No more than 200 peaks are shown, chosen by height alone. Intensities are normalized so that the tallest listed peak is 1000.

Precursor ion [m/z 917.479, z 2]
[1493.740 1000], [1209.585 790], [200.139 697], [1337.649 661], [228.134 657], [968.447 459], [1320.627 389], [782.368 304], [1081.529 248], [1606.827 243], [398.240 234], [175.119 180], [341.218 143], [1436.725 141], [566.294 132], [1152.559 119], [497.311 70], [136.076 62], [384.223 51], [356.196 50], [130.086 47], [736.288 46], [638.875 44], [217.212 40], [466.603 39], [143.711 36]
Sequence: NIIGVQGALWSEYLDR
ID confidence: 99%
Competing matches: none
Molecular formula: C83H128N22O25; Intensity explained: 96%; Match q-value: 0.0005; Species: Flavobacterium johnsoniae; Measured neutral mass: 1832.943 Da; Order not fixed by the main ion series: N1-I2, S11-E12, Y13-D15
Annotated peaks:
175.119	y1
566.294	y4
782.368	y6
968.447	y7
1081.529	y8
1152.559	y9
1209.585	y10
1337.649	y11
1436.725	y12
1493.740	y13
1606.827	y14
228.134	b2
341.218	b3
398.240	b4
497.311	b5
1320.627	y11-NH3
200.139	a2
356.196	int(VQGA)
136.076	imm(Y)

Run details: The sample under study is from Flavobacterium johnsoniae. Enzyme: trypsin. MS/MS acquired on Q Exactive Plus. Fragments with a clear isotope pattern were recalculated as singly charged ions.